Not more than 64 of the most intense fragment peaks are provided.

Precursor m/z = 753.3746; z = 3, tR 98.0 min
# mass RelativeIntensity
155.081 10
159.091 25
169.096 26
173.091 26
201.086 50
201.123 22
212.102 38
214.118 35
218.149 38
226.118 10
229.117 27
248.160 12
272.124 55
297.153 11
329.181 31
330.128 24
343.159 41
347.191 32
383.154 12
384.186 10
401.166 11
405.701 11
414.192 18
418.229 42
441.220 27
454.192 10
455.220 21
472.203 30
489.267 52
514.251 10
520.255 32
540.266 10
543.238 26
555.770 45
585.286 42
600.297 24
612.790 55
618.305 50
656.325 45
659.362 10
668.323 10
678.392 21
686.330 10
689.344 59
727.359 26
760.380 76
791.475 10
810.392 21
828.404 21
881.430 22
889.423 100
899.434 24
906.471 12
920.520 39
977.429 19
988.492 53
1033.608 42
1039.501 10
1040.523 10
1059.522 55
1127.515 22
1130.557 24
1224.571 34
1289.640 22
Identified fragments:
218.149  y2
347.191  y3
418.229  y4
489.267  y5
618.305  y6
689.344  y7
760.380  y8
889.423  y9
988.492  y10
1059.522  y11
1130.557  y12
214.118  b3
343.159  b4
472.203  b5
585.286  b6
656.325  b7
727.359  b8
828.404  b9
899.434  b10
201.123  y2-NH3
329.181  y3-H2O
600.297  y6-H2O
454.192  b5-H2O
810.392  b9-H2O
881.430  b10-H2O
1039.501  b12-H2O
155.081  int. AT-H2O
173.091  int. AT
201.086  int. AE
229.117  int. VE
272.124  int. AAE
330.128  int. AEE
401.166  int. AAEE
Potential peptides: {"AAAEELAATAASAAAVEAAEAAEAK": 0.99}
Modifications: none; Formula: C94H156N26O38; Theoretical neutral mass: 2257.1074 Da; Share of listed intensity explained: 64%; Cleavages seen: 19 of 24; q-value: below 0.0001; From protein: Uncharacterized protein (PANT1444_LOCUS1936, A0A7S0H7E6); Residues: 136-160; Measured neutral mass: 2257.102 Da; Stretches of unproven order: A11-A13, A24-K25

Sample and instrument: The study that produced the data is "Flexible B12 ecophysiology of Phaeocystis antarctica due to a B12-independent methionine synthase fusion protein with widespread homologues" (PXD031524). The biological source of the sample is Phaeocystis antarctica. The study examines how the Antarctic haptophyte Phaeocystis antarctica responds to a matrix of iron and vitamin B12 conditions, testing whether it requires B12. Cultures were analysed by label-free shotgun proteomics with proteogenomics, which detected a B12-independent methionine synthase fusion protein (MetE-fusion). The proteins were cleaved with trypsin. Instrument: Q Exactive.